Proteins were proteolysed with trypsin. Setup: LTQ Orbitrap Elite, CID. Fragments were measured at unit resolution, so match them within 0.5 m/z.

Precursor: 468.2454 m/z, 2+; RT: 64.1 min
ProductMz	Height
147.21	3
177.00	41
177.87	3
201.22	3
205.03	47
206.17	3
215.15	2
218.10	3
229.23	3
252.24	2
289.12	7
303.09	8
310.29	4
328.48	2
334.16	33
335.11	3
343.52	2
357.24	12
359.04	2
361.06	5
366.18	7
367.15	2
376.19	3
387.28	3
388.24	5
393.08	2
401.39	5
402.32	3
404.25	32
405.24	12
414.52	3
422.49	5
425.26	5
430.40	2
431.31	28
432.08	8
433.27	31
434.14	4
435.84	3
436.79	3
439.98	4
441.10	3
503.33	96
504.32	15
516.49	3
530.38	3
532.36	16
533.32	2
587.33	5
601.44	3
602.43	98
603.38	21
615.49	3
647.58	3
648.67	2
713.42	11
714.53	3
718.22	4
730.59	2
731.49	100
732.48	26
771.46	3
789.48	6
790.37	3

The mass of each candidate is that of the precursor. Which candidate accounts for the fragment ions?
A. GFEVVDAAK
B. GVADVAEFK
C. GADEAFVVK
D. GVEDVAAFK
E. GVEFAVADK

GFEVVDAAK, choice A.

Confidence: 99%
Peak labels:
ion	m/z
y1	147.21
b2	205.03
b3	334.16
y7-H2O(2+)	357.24
y4-NH3	387.28
y4	404.25
y4 iso1	405.24
b4	433.27
b4 iso1	434.14
y5	503.33
y5 iso1	504.32
b5	532.36
b5 iso1	533.32
y6	602.43
y6 iso1	603.38
y7-H2O	713.42
y7-H2O iso1	714.53
y7	731.49
y7 iso1	732.48
b8-H2O	771.46
b8	789.48
b8 iso1	790.37